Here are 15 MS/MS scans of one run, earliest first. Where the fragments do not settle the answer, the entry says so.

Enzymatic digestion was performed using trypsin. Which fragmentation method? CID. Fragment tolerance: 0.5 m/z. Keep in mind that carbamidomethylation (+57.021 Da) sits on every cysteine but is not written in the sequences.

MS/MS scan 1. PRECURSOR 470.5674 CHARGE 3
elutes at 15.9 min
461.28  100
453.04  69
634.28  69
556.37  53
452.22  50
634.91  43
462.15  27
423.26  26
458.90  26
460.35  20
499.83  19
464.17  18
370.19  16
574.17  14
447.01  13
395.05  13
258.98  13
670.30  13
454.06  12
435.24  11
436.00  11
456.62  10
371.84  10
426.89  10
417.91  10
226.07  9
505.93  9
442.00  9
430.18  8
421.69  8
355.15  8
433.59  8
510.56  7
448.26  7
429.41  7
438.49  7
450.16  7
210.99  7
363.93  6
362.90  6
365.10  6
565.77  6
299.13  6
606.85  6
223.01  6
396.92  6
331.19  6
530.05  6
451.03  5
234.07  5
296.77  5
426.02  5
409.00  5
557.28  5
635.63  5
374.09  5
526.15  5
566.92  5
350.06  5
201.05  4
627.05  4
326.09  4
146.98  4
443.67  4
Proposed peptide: AAGVLDNHDEGRR, probable
Molecular formula: C56H92N22O21
Error: -0.3 ppm
Explained intensity: 21%
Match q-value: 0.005
Assignments: 634.28 is y11++; 556.37 is y9++; 499.83 is y8++; 370.19 is y3-H2O; 447.01 is y12+++ or b9++; 670.30 is y12++; 299.13 is b4; 331.19 is y2

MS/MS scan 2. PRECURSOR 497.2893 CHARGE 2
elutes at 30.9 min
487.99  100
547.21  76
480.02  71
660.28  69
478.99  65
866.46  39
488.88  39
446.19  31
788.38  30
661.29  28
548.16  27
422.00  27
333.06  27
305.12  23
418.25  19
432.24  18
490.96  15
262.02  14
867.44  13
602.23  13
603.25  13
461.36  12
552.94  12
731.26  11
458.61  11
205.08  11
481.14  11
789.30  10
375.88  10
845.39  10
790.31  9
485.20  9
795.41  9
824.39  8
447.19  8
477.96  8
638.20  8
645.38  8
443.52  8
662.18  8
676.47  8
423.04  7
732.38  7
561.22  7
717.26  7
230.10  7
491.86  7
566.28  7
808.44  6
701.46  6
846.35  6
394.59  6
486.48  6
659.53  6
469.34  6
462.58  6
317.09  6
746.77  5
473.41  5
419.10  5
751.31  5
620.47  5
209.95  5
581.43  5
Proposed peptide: GKKFSLADK, uncertain
Assignments: 487.99 is parent-H2O++; 446.19 is y4; 333.06 is y3; 262.02 is y2; 447.19 is y4 M+1; 732.38 is b7; 808.44 is y7

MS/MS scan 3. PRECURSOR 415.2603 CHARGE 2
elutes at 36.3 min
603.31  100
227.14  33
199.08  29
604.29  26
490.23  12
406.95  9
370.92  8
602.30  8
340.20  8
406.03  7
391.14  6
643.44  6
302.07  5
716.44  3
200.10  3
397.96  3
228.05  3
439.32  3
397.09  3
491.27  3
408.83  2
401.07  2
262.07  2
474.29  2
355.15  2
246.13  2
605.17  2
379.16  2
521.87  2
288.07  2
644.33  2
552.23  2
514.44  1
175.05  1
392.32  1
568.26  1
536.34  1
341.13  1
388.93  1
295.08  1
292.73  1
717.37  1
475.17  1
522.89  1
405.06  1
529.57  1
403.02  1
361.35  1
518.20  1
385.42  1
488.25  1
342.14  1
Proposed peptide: LILVESR, uncertain or ILLVESR, outside chance
The I/L forms fit the peaks equally well.
Assignments for the first candidate: 603.31 is y5; 227.14 is b2; 199.08 is a2; 604.29 is y5 M+1; 490.23 is y4; 340.20 is b3; 391.14 is y3; 302.07 is y5++; 716.44 is y6; 439.32 is b4; 491.27 is y4 M+1; 262.07 is y2; 392.32 is y3 M+1; 717.37 is y6 M+1

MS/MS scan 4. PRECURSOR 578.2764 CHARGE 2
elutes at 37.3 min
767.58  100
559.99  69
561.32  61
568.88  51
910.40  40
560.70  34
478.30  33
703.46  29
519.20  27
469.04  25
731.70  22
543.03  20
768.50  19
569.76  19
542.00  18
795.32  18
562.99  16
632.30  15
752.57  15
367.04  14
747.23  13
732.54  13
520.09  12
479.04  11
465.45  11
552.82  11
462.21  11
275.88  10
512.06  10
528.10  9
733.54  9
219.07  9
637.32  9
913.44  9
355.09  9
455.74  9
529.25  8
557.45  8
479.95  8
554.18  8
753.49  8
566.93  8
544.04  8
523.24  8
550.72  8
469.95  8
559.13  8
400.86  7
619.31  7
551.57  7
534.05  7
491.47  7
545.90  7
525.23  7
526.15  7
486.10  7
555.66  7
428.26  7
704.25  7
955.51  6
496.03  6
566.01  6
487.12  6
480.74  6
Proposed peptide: SLCYLGGETR, probable
Molecular formula: C48H78N14O17S
Error: -0.7 ppm
Explained intensity: 20%
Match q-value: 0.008
Assignments: 568.88 is parent-H2O++; 478.30 is y8++; 519.20 is y5; 795.32 is y7; 632.30 is y6; 520.09 is y5 M+1; 462.21 is y4; 275.88 is y2; 637.32 is b5; 619.31 is b5-H2O; 955.51 is y8

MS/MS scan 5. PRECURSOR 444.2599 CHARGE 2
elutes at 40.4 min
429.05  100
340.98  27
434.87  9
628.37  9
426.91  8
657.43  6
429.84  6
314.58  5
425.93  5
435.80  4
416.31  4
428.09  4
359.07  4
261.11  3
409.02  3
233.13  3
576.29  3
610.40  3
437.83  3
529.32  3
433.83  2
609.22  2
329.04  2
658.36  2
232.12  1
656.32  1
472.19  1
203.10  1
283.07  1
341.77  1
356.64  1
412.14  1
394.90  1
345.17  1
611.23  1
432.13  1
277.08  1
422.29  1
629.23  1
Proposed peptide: VMQIALGR, probable
Molecular formula: C38H70N12O10S
Error: -0.7 ppm
Explained intensity: 11%
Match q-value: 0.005
Assignments: 628.37 is a6; 657.43 is y6; 416.31 is y4; 359.07 is b3; 529.32 is y5; 658.36 is y6 M+1

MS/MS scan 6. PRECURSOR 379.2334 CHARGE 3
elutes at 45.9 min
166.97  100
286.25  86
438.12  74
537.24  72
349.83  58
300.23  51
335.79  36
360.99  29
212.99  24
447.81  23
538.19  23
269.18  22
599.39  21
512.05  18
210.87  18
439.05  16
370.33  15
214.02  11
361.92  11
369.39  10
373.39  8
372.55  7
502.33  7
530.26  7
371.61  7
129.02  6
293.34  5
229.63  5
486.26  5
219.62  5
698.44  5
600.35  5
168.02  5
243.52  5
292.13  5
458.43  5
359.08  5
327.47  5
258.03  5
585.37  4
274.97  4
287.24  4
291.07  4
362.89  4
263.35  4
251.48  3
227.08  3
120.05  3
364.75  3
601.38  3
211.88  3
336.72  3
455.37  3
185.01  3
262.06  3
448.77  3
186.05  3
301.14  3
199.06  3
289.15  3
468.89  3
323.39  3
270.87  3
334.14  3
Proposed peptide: IKFPLVYQK, probable
Molecular formula: C57H90N12O12
Error: -1.5 ppm
Explained intensity: 44%
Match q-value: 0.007
Assignments: 438.12 is y3; 537.24 is y4; 349.83 is b6++; 300.23 is b5++; 447.81 is y7++; 538.19 is y4 M+1; 269.18 is y4++; 599.39 is b5; 512.05 is y8++; 439.05 is y3 M+1; 373.39 is parent-H2O+++; 698.44 is b6; 600.35 is b5 M+1; 120.05 is F immonium

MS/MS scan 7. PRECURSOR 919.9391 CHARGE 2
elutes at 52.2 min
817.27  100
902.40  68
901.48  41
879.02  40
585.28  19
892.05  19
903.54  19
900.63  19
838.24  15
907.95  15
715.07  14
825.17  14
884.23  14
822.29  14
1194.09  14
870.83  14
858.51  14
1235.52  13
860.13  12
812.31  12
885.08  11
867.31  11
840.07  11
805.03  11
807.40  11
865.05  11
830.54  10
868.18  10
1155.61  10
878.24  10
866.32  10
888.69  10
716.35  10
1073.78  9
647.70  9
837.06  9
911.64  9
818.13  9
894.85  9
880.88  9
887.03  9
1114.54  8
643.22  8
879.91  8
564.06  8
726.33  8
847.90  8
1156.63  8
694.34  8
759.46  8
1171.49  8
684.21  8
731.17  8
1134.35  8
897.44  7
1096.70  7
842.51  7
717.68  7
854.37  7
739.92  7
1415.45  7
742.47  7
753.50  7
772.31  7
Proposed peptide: LPADVGDENGEPIIDER, outside chance or FRTSGRCSM[Oxidation]GPDAKPR, outside chance
The fragments do not clearly separate these candidates.
Assignments for the first candidate: 1171.49 is y10; 742.47 is y6

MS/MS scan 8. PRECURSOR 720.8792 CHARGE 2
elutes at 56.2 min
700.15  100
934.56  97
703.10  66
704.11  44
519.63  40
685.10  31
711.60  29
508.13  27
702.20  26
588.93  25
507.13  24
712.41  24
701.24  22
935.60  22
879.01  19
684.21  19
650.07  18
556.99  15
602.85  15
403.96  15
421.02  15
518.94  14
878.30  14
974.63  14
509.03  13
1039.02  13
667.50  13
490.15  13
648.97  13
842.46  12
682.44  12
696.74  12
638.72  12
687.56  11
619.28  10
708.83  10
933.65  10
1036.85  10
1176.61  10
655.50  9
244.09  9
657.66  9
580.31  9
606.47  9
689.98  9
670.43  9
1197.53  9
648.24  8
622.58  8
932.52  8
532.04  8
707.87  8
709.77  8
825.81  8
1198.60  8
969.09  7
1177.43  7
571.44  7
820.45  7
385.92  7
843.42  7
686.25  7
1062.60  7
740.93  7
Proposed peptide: TYNQPAFVYIPK, favoured
Assignments: 934.56 is y8; 588.93 is y10++; 507.13 is b4; 935.60 is y8 M+1; 490.15 is b4-NH3; 619.28 is y5; 1176.61 is y10; 244.09 is y2; 670.43 is y11++; 1197.53 is b10; 532.04 is y9++; 1198.60 is b10 M+1; 1177.43 is y10 M+1; 820.45 is y7-NH3; 1062.60 is y9

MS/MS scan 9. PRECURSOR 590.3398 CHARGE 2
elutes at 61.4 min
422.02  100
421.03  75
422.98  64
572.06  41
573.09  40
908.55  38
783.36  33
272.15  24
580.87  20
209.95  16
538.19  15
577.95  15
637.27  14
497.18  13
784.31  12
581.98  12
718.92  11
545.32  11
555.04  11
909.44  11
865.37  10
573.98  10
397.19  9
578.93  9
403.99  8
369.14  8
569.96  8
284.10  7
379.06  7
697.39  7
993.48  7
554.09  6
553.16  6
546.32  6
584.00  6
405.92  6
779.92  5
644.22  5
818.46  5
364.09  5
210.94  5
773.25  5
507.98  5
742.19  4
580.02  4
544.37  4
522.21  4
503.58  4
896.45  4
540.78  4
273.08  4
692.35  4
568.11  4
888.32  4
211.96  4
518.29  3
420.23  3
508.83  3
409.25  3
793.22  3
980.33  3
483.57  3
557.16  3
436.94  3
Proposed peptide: LGLIPLDADPR, uncertain
Assignments: 908.55 is b9; 783.36 is y7; 272.15 is y2; 784.31 is y7 M+1; 909.44 is b9 M+1; 397.19 is b4; 369.14 is y3-H2O or a4; 284.10 is b3; 896.45 is y8

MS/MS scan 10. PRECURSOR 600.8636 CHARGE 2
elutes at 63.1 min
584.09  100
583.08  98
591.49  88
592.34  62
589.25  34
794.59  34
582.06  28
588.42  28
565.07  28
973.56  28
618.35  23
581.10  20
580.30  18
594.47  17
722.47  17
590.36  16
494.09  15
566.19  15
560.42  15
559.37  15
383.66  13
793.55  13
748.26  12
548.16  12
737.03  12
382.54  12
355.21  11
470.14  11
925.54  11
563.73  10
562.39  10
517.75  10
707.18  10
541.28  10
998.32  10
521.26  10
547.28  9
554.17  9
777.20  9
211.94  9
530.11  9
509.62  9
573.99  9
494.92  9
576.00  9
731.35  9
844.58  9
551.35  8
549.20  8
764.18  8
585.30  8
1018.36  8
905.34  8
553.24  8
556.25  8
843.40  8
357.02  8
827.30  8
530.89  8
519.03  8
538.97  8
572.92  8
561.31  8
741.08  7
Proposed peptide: VQELLGTLLSK, probable
Molecular formula: C54H97N13O17
Error: +0.1 ppm
Explained intensity: 26%
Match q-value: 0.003
Assignments: 583.08 is b5; 591.49 is parent-H2O++; 973.56 is y9; 618.35 is y6; 470.14 is b4; 731.35 is y7; 844.58 is y8; 551.35 is y10++; 357.02 is b3; 827.30 is y8-NH3

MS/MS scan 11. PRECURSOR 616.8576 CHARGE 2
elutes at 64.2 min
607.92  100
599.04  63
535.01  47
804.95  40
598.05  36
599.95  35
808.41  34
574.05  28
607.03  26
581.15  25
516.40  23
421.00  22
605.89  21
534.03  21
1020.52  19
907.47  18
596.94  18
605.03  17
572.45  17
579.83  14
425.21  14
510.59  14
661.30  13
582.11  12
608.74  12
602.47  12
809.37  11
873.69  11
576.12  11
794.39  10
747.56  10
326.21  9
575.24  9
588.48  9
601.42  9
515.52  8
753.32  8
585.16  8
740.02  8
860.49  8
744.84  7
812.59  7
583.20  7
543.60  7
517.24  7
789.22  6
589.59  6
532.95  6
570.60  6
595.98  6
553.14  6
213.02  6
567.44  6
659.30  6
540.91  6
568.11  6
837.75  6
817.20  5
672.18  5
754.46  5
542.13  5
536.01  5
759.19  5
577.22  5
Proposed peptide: IVLVFSPGCLK, favoured
Assignments: 607.92 is parent-H2O++; 808.41 is y7; 1020.52 is y9; 907.47 is y8; 572.45 is b5; 425.21 is b4; 661.30 is y6; 809.37 is y7 M+1; 326.21 is b3; 213.02 is b2; 659.30 is b6

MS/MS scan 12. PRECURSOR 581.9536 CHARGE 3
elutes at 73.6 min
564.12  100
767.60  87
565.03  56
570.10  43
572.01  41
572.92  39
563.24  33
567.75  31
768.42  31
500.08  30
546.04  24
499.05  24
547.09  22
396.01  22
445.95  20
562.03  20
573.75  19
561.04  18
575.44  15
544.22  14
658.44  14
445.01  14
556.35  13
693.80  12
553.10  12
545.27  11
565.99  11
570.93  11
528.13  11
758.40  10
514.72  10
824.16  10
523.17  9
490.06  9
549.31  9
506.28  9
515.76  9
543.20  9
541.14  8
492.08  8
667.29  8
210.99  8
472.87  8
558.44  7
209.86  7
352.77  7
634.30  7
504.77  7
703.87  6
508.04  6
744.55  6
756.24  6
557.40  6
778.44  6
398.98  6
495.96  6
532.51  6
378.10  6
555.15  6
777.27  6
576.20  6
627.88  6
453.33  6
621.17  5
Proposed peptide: not identified

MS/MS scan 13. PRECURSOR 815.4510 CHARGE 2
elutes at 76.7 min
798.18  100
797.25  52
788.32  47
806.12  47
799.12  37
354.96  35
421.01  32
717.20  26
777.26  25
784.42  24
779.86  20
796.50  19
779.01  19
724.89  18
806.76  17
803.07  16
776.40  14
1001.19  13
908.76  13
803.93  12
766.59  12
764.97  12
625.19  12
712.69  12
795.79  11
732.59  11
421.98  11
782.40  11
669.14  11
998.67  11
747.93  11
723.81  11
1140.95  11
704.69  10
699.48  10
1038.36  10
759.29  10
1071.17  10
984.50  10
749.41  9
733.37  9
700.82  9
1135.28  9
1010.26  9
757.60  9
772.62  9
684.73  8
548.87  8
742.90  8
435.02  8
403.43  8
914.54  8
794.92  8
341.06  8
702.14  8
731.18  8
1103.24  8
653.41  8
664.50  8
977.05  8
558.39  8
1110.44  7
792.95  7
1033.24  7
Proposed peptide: not identified

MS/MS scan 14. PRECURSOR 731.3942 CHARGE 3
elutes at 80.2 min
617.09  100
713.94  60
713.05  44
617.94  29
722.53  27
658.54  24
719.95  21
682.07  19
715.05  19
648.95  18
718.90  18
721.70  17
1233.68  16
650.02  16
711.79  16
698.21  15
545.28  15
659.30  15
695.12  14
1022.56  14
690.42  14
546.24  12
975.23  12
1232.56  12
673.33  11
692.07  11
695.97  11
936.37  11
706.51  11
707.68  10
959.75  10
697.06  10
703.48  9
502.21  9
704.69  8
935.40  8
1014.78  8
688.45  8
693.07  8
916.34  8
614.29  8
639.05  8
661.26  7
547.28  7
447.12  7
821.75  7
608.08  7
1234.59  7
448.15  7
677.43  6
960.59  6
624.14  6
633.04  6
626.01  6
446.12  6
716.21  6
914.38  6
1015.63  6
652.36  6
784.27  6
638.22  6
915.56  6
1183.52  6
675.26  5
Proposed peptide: none found

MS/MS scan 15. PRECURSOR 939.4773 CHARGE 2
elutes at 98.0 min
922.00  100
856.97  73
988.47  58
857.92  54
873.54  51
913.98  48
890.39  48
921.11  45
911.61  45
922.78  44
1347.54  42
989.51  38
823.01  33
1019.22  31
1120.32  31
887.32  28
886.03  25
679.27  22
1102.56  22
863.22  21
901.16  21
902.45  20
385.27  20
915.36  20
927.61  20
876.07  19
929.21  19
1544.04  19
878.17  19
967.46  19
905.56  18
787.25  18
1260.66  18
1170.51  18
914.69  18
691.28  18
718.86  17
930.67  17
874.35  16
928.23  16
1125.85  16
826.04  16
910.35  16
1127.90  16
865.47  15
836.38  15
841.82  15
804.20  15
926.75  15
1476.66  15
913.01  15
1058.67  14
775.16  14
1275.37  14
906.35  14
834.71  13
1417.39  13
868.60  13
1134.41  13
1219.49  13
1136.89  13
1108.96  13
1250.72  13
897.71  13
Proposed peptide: unknown